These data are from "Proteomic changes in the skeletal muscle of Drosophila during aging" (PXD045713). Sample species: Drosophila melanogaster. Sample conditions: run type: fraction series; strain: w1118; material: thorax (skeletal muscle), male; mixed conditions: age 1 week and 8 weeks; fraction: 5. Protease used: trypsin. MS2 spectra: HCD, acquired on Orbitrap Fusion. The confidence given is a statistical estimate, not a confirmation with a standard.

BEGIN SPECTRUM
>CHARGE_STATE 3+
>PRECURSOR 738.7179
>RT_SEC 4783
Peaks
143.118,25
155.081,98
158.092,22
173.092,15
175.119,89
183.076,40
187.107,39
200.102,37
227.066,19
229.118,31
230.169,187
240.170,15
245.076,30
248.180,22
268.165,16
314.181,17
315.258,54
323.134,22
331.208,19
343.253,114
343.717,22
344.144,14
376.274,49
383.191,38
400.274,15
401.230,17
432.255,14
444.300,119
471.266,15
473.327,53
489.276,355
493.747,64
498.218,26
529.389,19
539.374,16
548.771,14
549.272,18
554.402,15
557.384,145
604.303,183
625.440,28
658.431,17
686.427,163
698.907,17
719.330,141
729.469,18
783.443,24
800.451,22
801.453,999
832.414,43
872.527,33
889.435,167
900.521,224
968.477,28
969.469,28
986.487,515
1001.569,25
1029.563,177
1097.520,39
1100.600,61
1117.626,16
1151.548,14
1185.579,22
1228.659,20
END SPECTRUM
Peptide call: (tmt)-ITLEDVEAQPGIDDGTGVR - 99%
PTMs: a TMT 6/10/11-plex tag on the N-terminus; Molecular formula: C91[13C]4H157N24[15N]O35; Precursor error: -2.7 ppm; Organism: Drosophila melanogaster; Precursor neutral mass: 2213.132 Da; Stretches of unproven order: G17-V18
Peak labels:
175.119 y1
331.208 y3
432.255 y4
489.276 y5
604.303 y6
719.330 y7
832.414 y8
889.435 y9
986.487 y10
493.747 y10++
1185.579 y12
343.253 b1
444.300 b2
557.384 b3
686.427 b4
801.453 b5
900.521 b6
1029.563 b7
1100.600 b8
1228.659 b9
158.092 y1-NH3
314.181 y3-NH3
471.266 y5-H2O
968.477 y10-H2O
969.469 y10-NH3
1097.520 y11-NH3
548.771 y11-H2O++
539.374 b3-H2O
783.443 b5-H2O
315.258 a1
529.389 a3
658.431 a4
872.527 a6
1001.569 a7
155.081 int(PG)
200.102 int(AQ)
227.066 int(ED-H2O)
229.118 int(VE)
245.076 int(ED)
268.165 int(PGI)
344.144 int(EDV)
383.191 int(PGID)
498.218 int(PGIDD)
230.169 intact tag
549.272 y11-H2O++ M+1